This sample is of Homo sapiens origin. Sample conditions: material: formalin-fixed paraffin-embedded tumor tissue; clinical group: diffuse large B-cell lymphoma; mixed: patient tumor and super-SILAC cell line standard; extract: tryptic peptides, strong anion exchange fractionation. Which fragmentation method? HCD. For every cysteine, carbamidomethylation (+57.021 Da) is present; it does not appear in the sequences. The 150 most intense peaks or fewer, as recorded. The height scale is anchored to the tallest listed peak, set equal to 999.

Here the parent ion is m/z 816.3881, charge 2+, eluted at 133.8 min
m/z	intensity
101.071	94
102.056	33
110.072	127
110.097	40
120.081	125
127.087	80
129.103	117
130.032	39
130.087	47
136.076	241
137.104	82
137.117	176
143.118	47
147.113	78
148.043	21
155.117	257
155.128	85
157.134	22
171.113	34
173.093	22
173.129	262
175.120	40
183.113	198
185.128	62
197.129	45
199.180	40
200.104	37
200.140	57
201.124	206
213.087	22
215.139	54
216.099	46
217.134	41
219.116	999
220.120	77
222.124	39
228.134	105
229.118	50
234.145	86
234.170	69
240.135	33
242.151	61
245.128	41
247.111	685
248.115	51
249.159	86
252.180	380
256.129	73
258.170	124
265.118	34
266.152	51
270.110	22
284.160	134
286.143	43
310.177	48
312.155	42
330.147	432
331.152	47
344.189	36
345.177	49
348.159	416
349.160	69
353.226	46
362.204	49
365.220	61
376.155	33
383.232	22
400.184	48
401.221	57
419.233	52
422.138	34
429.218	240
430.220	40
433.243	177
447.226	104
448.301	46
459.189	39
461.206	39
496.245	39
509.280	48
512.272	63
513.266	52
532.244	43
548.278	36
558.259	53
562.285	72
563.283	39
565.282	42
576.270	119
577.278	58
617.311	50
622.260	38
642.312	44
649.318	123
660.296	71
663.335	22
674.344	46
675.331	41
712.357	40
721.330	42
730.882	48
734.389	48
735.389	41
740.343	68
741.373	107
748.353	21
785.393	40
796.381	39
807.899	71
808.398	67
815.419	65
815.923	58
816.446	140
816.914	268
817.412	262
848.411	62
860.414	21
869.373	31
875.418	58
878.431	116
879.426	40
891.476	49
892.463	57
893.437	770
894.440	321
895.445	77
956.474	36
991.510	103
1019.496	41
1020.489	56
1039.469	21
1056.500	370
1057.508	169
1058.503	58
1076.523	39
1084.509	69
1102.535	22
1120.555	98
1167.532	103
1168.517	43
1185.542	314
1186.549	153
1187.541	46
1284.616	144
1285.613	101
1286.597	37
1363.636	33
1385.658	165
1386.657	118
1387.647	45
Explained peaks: 147.113 y1, 234.145 y2, 362.204 y3, 433.243 y4, 562.285 y5, 649.318 y6, 796.381 y7, 893.437 y8, 1056.500 y9, 1185.542 y10, 1284.616 y11, 1385.658 y12, 247.111 b2, 348.159 b3, 447.226 b4, 576.270 b5, 129.103 y1-18, 130.087 y1-17, 344.189 y3-18, 345.177 y3-17, 1039.469 y9-17, 1167.532 y10-18, 1168.517 y10-17, 183.113 b2-64, 284.160 b3-64, 330.147 b3-18, 383.232 b4-64, 429.218 b4-18, 512.272 b5-64, 558.259 b5-18, 675.331 b6-64, 721.330 b6-18, 219.116 a2, 419.233 a4, 548.278 a5, 173.129 int. VT-28, 200.104 int. AQ, 201.124 int. VT, 216.099 int. QS, 217.134 int. PF-28, 229.118 int. VE, 245.128 int. PF, 461.206 int. PFSE, 532.244 int. PFSEA, 660.296 int. PFSEAQ, 101.071 imm. Q, 102.056 imm. E, 120.081 imm. F, 136.076 imm. Y, 220.120 a2 13C, 248.115 b2 13C, 331.152 b3-18 13C, 349.160 b3 13C, 430.220 b4-18 13C, 563.283 y5 13C, 577.278 b5 13C, 894.440 y8 13C, 895.445 y8 13C2, 1057.508 y9 13C, 1058.503 y9 13C2, 1186.549 y10 13C, 1285.613 y11 13C, 1386.657 y12 13C
Proposed peptide: M[+15.9949]VTVEYPFSEAQSK (secure)
Cleavages seen: 12 of 13; Protein match: von Willebrand factor (VWF, P04275); Location: 1545-1558; Precursor neutral mass: 1630.762 Da; Order not shown by the fragments: M1-V2